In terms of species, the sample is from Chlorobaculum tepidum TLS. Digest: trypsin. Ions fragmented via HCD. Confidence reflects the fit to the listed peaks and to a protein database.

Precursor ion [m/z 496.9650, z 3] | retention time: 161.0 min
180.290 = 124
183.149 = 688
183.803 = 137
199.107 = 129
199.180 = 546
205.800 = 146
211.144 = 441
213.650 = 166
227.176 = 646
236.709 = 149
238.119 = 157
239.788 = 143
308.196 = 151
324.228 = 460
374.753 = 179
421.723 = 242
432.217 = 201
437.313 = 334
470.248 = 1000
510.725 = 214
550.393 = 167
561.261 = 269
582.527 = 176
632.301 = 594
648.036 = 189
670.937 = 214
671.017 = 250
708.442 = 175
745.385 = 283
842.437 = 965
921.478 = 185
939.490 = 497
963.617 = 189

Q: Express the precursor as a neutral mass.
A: 1487.873 Da, found by subtracting 1.00728 from the m/z and multiplying the difference by 3.

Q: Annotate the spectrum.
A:
470.248: y8++
842.437: y7
183.149: int IP-CO
227.176: b2
632.301: y5
199.180: a2
939.490: y8
324.228: int LIP
211.144: int IP
437.313: b4
745.385: y6
561.261: y4
421.723: y7++
432.217: y3
921.478: y8-H2O
550.393: b5
308.196: int PIP

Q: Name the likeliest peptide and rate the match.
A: ILIPIPPLAEQER, 99%

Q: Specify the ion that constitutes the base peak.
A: The identity of the m/z 470.248 peak is y8++: the last 8 residues (PPLAEQER), charge 2+.

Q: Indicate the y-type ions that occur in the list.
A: y3, y4, y5, y6, y7 and y8.

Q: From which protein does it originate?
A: Type I restriction system specificity protein (hsdS-2, Q8KBA9), residues 392 to 404.